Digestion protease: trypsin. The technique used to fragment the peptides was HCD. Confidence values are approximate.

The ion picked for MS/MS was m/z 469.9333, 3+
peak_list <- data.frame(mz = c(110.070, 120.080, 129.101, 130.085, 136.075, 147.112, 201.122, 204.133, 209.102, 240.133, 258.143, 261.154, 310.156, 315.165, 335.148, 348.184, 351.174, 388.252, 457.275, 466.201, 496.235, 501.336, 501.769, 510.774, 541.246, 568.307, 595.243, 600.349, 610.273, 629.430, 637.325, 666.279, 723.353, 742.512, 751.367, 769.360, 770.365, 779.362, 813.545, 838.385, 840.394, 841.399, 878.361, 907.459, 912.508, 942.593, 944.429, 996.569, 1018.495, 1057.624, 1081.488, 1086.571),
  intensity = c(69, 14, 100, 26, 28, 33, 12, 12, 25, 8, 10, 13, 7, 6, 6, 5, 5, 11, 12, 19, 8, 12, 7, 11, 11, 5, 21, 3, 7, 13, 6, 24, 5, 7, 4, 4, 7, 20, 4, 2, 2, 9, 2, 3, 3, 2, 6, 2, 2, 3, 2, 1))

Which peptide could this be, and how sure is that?
HAAADEALKILQK
Probability: 99%

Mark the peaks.
129.101 [y1-H2O]; 110.070 [Imm-H]; 147.112 [y1]; 130.085 [y1-NH3]; 209.102 [b2]; 666.279 [b7]; 595.243 [b6]; 779.362 [b8]; 466.201 [b5]; 629.430 [y5]; 501.336 [y4]; 388.252 [y3]; 510.774 [b10^2]; 258.143 [y2-NH3]; 742.512 [y6]; 501.769 [b10-H2O^2]; 351.174 [b4]; 813.545 [y7]; 751.367 [a8]; 600.349 [y11^2]; 1057.624 [y9]; 907.459 [b9]; 942.593 [y8]

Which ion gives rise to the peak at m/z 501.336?
That peak, m/z 501.336, is y4: the last 4 residues (ILQK), charge 1+.